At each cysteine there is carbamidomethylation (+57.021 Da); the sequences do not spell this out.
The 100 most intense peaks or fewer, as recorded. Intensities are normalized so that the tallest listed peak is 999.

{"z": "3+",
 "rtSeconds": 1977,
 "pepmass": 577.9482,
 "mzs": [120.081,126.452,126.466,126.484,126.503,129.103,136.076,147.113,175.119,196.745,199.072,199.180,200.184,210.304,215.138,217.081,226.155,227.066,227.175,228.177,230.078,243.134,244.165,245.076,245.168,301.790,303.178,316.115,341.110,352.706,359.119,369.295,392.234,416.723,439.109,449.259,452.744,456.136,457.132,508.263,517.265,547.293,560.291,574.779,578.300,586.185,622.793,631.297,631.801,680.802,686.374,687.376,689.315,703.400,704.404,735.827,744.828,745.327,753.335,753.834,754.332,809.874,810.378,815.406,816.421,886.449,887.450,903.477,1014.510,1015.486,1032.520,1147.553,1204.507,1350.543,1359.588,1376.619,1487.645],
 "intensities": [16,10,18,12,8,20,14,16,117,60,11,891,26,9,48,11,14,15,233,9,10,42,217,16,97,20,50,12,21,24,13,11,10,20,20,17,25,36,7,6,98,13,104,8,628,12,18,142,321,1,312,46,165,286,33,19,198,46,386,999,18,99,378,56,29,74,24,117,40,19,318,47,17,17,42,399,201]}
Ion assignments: 175.119 = y1 +R, 303.178 = y2 +Q, 703.400 = y5 +PFR, 416.723 = y6^2 +E, 903.477 = y7 +A, 1032.520 = y8 +E, 1147.553 = y9 +D, 631.297 = y10^2 +N, 1376.619 = y11 +D, 753.335 = y12^2 +E, 809.874 = y13^2 +L, 227.175 = b2 +LL, 686.374 = y5-17, 815.406 = y6-17, 886.449 = y7-17, 1014.510 = y8-18, 1015.486 = y8-17, 622.793 = y10-17^2, 1359.588 = y11-17, 1487.645 = y12-18, 744.828 = y12-17^2, 199.180 = a2, 215.138 = int LE-28, 217.081 = int ED-28, 227.066 = int ED-18, 230.078 = int DN, 243.134 = int LE, 245.076 = int ED, 316.115 = int DEA, 341.110 = int EDN-18, 359.119 = int EDN, 120.081 = imm(F), 200.184 = a2 iso1, 228.177 = b2 iso1, 687.376 = y5-17 iso1, 704.404 = y5 iso1, 745.327 = y12-17^2 iso1, 887.450 = y7-17 iso1
Assignment: LLEDNDEAEPFRQR (0.99)
Formula: C73H114N22O27
Precursor mass error: +0.2 ppm
Bonds covered: 11 of 13
Source protein: Xaa-Pro aminopeptidase (SMACR_04549, A0A8S8ZHE1)
Protein positions: 79-92
Species: Sordaria macrospora
Observed mass: 1730.823 Da
Order taken from the database: P10-R12

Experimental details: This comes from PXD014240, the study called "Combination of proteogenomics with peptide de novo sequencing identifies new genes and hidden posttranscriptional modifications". Organism of origin: Sordaria macrospora. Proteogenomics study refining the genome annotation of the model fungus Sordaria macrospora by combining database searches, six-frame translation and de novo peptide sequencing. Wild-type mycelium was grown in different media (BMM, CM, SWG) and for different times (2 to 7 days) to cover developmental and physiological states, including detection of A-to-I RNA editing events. Recorded for this sample: strain: R19027 (wild type); genotype: wild type; genome: PRJNA391581; material: mycelium; time: 7 days; medium: BMM liquid medium; method: trypsin digestion, pH 8. The proteins underwent trypsin digestion.